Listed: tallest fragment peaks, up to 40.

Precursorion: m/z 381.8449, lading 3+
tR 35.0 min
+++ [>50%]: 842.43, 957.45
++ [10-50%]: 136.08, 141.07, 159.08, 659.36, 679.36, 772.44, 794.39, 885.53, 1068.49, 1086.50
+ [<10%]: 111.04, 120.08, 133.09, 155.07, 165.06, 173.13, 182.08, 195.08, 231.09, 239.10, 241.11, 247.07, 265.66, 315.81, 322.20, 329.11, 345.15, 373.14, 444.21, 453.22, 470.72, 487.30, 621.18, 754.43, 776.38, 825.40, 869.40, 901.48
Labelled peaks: 182.08 y1, 239.10 y2, 842.43 y7, 957.45 y8, 1086.50 y9, 453.22 b8(2+), 825.40 y7-17, 470.72 y8-17(2+), 1068.49 y9-18, 444.21 b8-18(2+), 159.08 a2, 120.08 F immonium, 136.08 Y immonium
Suggested sequence: GEDGSRRFGY
Estimated confidence: confident
PTMs: none | Chemical formula: C48H70N16O17 | Calculated monoisotopic mass: 1142.5105 Da | Error: +2.1 ppm | Bonds covered: 5 of 9 | Precursor neutral mass: 1142.513 Da

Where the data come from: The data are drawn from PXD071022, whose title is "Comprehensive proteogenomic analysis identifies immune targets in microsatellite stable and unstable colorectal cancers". Taxonomy: Homo sapiens. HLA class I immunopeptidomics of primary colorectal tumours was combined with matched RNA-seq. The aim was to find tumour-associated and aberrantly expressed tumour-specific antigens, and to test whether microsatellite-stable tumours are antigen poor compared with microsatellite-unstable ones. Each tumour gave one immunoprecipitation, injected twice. Recorded for this sample: material: primary tumor tissue (large intestine); clinical group: colorectal adenocarcinoma; extract: HLA class I peptides (W6/32 immunoprecipitation). These are peptides measured without any protease digest. Run on Orbitrap Ascend.